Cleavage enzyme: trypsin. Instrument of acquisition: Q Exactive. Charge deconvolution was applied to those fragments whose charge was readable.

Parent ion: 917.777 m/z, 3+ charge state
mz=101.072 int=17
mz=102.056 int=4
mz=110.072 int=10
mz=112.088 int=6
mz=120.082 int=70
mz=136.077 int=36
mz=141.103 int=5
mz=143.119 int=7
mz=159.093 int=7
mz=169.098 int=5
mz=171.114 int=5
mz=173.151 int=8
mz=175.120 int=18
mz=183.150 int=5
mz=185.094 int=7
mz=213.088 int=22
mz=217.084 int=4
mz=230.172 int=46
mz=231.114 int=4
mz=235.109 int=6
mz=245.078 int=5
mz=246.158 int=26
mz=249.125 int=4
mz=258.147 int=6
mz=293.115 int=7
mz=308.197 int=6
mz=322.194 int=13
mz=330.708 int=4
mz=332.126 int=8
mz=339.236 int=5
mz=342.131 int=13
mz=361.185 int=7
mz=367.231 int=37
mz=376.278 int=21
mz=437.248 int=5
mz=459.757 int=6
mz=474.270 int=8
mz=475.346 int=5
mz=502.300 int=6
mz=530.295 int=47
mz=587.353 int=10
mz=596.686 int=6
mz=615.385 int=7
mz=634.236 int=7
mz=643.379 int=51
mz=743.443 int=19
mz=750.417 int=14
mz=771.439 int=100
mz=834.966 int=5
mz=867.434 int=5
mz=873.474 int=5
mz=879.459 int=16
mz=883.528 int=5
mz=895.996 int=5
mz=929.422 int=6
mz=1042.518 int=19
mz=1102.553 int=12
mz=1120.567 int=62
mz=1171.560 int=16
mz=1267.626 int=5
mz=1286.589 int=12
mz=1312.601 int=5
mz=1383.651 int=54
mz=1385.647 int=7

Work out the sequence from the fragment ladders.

The neutral mass calculated from the precursor m/z 917.777 and charge 3+ is 2750.309 Da.

The y series is read from the C-terminus and starts from water plus a proton (19.018):
y2 246.158: +227.140 = maybe A + R, or L/I + N, or Q + V; order not shown
y3 361.185: +115.027 = D
y4 474.270: +113.085 = L/I
y5 587.353: +113.083 = L/I
y6 750.417: +163.064 = Y
y7 879.459: +129.042 = E
y8 1042.518: +163.059 = Y
y9 1171.560: +129.042 = E
y10 1286.589: +115.029 = D
y11 1383.651: +97.062 = P
Between the last y ion and the whole peptide (MH+): 1367.67 = an open gap

Starting from a proton (1.007), the b series reads from the N-terminus:
b1 367.231: +366.224 = H with the terminal +229.16
b2 530.295: +163.064 = Y
b3 643.379: +113.084 = L/I
b4 771.439: +128.060 = Q
b 1120.567: +349.128 = maybe W + Y; order not shown
b 1267.626: +147.059 = F

Joining the ladders at b 1267.626 and y 1383.651: 101.05 = T

Result: [+229.1629]-HYLQ[gap 349.128]FTPDEYEYLLD[gap 227.140], incomplete where a mass is shown. L stands for leucine or isoleucine, which have the same mass.

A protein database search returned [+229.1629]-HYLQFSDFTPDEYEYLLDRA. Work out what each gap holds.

349.128 Da is FSD, whose residues add up to 349.127.
227.140 Da is RA, whose residues add up to 227.138.
Whole peptide: calculated 2750.307 Da, measured 2750.309.

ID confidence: 99%
Peak identities: {"771.439": "b4", "120.082": "immonium F", "1120.567": "b7", "1383.651": "y11", "643.379": "b3", "530.295": "b2", "230.172": "tag ion", "367.231": "b1", "136.077": "immonium Y", "246.158": "y2", "213.088": "PD internal", "1042.518": "y8", "743.443": "a4", "101.072": "immonium Q", "879.459": "y7", "1171.560": "y9", "750.417": "y6", "322.194": "b3(2+)", "342.131": "PDE internal", "1102.553": "b7-H2O", "1286.589": "y10", "110.072": "immonium H", "587.353": "y5", "474.270": "y4", "185.094": "PD-CO internal", "361.185": "y3", "615.385": "a3", "634.236": "PDEYE internal", "293.115": "EY internal", "459.757": "b5(2+)", "112.088": "immonium R-NH3", "502.300": "a2", "235.109": "FS internal", "339.236": "a1", "1267.626": "b8", "245.078": "DE internal", "249.125": "FT internal", "231.114": "FT-H2O internal", "217.084": "DE-CO internal", "102.056": "immonium E"}